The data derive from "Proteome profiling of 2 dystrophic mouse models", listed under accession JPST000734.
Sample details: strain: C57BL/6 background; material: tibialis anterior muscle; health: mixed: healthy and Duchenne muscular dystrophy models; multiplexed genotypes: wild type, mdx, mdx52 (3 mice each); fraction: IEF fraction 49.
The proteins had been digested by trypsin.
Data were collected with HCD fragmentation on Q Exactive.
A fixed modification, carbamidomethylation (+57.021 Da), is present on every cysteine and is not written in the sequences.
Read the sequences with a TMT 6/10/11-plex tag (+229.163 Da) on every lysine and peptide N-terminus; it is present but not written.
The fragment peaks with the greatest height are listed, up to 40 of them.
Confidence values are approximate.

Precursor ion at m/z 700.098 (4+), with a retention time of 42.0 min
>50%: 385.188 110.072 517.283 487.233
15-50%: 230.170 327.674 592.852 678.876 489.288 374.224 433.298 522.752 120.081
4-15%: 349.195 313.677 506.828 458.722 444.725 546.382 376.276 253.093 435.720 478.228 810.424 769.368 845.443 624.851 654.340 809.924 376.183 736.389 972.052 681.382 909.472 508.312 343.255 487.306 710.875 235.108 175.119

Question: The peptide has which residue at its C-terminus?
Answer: K, that is, lysine.

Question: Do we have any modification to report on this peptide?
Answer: Yes, modified as follows: methylation on E3 and oxidation on M18.

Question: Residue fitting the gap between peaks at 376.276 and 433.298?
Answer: A difference of 57.022 is observed; it matches glycine (G), residue mass 57.021.

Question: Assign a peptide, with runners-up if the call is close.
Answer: SGE(+14.02)HDFGAAFDGDGDRNM(+15.99)ILGK [90%]

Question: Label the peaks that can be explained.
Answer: imm(H) = 110.072, imm(F) = 120.081, intact tag = 230.170, int. HD = 253.093, b_4(2+) = 327.674, b_2 = 374.224, b_5-H2O(2+) = 376.183, y_1 = 376.276, b_5(2+) = 385.188, y_2 = 433.298, b_6(2+) = 458.722, b_7-H2O(2+) = 478.228, b_7(2+) = 487.233, a_3 = 489.288, b_3 = 517.283, b_8(2+) = 522.752, y_3 = 546.382, y_9-CH4SO(2+) = 592.852, y_9(2+) = 624.851, b_4 = 654.340, y_11-CH4SO(2+) = 678.876, y_11(2+) = 710.875, b_5 = 769.368